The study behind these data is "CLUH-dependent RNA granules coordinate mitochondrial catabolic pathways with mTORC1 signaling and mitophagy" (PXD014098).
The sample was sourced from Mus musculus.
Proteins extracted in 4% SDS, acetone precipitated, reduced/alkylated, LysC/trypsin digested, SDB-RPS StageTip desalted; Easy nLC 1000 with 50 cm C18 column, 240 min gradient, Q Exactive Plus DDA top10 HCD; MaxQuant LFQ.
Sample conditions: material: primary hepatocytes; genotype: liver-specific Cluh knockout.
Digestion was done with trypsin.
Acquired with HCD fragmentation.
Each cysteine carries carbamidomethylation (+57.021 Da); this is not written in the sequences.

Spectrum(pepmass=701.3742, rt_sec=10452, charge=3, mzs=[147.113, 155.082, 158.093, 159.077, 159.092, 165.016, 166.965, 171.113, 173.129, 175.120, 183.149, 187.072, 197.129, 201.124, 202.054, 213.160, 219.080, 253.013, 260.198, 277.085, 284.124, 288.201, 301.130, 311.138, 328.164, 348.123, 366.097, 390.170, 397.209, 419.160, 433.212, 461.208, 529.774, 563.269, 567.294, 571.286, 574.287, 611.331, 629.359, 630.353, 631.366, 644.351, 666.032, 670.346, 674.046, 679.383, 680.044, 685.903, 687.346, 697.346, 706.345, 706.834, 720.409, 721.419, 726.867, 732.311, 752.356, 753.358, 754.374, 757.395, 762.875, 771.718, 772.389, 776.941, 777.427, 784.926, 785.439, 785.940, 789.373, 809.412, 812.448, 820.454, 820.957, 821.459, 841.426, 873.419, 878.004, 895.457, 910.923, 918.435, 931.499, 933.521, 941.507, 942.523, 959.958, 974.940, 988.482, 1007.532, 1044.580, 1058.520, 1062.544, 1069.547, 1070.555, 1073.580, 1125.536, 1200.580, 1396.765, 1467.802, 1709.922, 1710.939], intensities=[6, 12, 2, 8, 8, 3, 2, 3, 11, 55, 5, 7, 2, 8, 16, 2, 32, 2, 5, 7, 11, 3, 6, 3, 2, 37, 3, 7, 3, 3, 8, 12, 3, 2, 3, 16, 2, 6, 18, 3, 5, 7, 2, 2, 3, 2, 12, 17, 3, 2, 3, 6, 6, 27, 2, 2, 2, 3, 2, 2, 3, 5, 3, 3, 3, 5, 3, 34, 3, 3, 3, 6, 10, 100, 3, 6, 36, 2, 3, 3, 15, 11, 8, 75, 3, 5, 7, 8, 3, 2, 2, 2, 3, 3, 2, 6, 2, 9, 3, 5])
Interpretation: AM[+15.9949]EIAEALGRIPQTVLW[+31.9898]R
Confidence: 0.75
What each peak is: 175.120 y1, 931.499 y7, 1044.580 y8, 629.359 y10(2+), 685.903 y11(2+), 721.419 y12(2+), 785.940 y13(2+), 821.459 y14(2+), 878.004 y15(2+), 942.523 y16(2+), 219.080 b2, 348.123 b3, 461.208 b4, 529.774 b10(2+), 1709.922 b16, 158.093 y1-NH3, 776.941 y13-H2O(2+), 777.427 y13-NH3(2+), 812.448 y14-H2O(2+), 933.521 y16-H2O(2+), 1007.532 y17-NH3(2+), 155.082 b2-CH4SO, 284.124 b3-CH4SO, 397.209 b4-CH4SO, 433.212 a4, 680.044 prec-CH4SO(3+), 171.113 int LG, 173.129 int TV-CO, 201.124 int TV, 213.160 int VL, 277.085 int M[+15.9949]E, 390.170 int M[+15.9949]EI, 757.395 int PQTVLW[+31.9898], 159.092 W immonium, 1710.939 b16 isotope